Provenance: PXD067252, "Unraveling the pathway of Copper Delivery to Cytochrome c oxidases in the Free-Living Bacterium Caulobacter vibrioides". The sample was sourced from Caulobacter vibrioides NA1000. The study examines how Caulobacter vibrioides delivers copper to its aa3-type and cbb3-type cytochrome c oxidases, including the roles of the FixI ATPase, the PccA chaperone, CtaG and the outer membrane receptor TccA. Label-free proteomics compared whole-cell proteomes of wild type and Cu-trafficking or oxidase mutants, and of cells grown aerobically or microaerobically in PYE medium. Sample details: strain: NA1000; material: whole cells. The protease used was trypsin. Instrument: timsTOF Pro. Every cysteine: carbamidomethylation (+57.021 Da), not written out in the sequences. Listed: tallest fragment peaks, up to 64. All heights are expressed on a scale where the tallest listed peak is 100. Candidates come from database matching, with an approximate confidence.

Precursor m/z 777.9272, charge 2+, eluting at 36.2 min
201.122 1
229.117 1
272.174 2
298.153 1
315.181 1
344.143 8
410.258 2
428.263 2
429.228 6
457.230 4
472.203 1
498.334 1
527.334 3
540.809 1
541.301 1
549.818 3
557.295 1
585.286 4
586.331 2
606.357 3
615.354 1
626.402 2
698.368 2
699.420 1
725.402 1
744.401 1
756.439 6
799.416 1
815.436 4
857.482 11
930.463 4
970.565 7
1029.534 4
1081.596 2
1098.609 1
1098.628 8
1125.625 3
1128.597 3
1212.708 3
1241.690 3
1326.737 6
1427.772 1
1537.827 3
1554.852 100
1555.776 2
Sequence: DIDIQITGLRPGEK
How sure: 99%
Explained intensity: 76% | From protein: UDP-N-acetylglucosamine 4,6-dehydratase/UDP-D-quinovosamine 4-dehydrogenase (CCNA_03316, A0A0H3CEK5) | Location: 538-551 | Organism: Caulobacter vibrioides | Observed mass: 1553.840 Da | Order taken from the database: D1-I2, P11-K14
What each peak is: 1554.85 is precursor, 857.48 is y8, 344.14 is b3, 1098.63 is y10, 970.57 is y9, 756.44 is y7, 1326.74 is y12, 457.23 is b4, 585.29 is b5, 1125.63 is b10, 606.36 is y11^2, 549.82 is y10^2, 586.33 is y5, 1081.60 is y10-NH3, 698.37 is b6, 799.42 is b7, 699.42 is y6, 557.30 is a5, 540.81 is y10-H2O^2, 541.30 is y10-NH3^2, 201.12 is a2, 229.12 is b2
Likely interfering peptide: KWIVVDAENAVVGR, charge 2, m/z 778.43; its peaks: 315.18 is b2, 428.26 is b3, 527.33 is b4, 615.35 is y6, 626.40 is b5, 744.40 is y7, 815.44 is y8, 930.46 is y9, 1029.53 is y10, 1128.60 is y11, 1241.69 is y12